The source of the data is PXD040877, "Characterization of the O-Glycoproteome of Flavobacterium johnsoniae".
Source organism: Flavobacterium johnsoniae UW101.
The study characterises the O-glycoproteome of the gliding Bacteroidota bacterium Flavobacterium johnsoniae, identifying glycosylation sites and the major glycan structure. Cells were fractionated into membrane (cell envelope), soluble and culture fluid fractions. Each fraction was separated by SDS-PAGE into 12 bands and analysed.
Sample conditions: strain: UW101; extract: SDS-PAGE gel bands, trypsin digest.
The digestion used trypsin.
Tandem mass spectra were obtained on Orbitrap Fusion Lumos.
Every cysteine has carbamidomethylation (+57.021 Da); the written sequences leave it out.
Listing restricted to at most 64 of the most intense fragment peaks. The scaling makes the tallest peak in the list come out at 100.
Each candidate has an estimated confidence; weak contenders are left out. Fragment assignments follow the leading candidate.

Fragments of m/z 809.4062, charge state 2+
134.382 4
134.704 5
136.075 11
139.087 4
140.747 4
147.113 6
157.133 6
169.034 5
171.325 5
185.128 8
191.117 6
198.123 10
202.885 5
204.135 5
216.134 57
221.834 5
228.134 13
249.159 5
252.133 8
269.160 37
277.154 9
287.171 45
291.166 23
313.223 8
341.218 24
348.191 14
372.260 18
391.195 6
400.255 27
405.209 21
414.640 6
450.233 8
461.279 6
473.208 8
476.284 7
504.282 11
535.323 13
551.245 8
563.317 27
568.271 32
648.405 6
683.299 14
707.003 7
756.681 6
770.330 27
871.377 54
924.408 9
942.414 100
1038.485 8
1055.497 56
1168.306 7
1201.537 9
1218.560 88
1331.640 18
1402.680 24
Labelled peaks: y1 at 147.113, y2 at 204.135, y3 at 291.166, y4 at 405.209, y5 at 568.271, y6 at 683.299, y7 at 770.330, y8 at 871.377, y9 at 942.414, y10 at 1055.497, y11 at 1218.560, y12 at 1331.640, y13 at 1402.680, b2 at 216.134, b3 at 287.171, b4 at 400.255, b5 at 563.317, y5-NH3 at 551.245, y9-H2O at 924.408, y11-NH3 at 1201.537, b2-H2O at 198.123, b3-H2O at 269.160, a4 at 372.260, a5 at 535.323, int AI-CO at 157.133, int AI at 185.128, int IY-CO at 249.159, int IY at 277.154, int KAI at 313.223, int AIY at 348.191, int KAIY at 476.284, immonium Y at 136.075
Likeliest peptide: SKAIYIATSDYNSGK (firm)
Mods: none
Protein's organism: Flavobacterium johnsoniae
Observed mass: 1616.798 Da